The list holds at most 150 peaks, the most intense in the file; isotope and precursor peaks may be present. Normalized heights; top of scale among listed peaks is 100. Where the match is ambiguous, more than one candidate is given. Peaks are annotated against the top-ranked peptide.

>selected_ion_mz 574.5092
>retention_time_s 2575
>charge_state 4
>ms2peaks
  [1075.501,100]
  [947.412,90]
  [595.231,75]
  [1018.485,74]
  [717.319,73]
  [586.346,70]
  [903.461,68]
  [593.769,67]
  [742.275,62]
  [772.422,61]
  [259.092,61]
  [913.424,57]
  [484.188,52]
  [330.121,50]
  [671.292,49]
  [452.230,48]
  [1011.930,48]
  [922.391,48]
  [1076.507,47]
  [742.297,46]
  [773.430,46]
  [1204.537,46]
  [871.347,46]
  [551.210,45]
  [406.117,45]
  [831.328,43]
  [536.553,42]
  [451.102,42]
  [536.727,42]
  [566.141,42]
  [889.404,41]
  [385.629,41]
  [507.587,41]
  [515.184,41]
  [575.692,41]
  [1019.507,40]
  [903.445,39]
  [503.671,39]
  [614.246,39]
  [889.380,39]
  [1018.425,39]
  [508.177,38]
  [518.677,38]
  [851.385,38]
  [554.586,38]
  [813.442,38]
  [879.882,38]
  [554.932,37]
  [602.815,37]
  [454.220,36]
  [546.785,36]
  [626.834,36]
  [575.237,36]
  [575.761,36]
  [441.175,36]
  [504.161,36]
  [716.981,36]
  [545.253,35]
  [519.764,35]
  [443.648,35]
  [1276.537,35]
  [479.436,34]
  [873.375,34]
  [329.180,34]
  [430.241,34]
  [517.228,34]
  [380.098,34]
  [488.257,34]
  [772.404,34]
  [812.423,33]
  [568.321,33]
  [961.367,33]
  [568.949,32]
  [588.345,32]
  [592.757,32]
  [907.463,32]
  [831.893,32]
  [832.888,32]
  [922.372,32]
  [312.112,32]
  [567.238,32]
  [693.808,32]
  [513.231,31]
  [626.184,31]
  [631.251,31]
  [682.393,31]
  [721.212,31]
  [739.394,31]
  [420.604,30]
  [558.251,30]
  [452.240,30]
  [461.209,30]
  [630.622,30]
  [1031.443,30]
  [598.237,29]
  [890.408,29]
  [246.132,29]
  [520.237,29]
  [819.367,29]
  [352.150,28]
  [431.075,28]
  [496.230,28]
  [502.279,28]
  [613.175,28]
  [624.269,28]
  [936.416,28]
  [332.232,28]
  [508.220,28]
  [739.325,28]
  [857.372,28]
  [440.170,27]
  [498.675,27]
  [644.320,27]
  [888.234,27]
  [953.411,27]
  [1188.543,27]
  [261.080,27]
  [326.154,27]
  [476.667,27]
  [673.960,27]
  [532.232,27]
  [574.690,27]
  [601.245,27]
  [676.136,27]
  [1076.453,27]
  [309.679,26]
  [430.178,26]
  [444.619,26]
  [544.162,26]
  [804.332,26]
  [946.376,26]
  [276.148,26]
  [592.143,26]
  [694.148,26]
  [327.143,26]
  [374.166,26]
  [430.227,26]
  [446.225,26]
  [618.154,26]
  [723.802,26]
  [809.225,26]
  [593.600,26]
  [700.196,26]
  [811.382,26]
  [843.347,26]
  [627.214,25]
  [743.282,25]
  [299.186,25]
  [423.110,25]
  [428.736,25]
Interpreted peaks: 430.241 (y3), 586.346 (y4), 772.422 (y5), 903.461 (y6), 452.240 (y6^2), 1018.485 (y7), 1075.501 (y8), 1204.537 (y9), 554.586 (y13^3), 953.411 (y15^2), 716.981 (b17^3), 593.769 (y9-H2O^2), 693.808 (y11-H2O^2), 879.882 (y14-H2O^2), 717.319 (b17^3 iso1), 773.430 (y5 iso1), 1076.507 (y8 iso1)
Putative IDs:
  FLEEDKEEAEGDMWRPWK, probability 99%
Calculated monoisotopic mass: 2294.0314 Da
Precursor error: -10.3 ppm
Matched intensity: 16%
Bonds covered: 10 of 17

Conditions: Sample conditions: organism: Macaca fascicularis; material: sperm. Digested with trypsin. Acquisition was done on timsTOF Pro.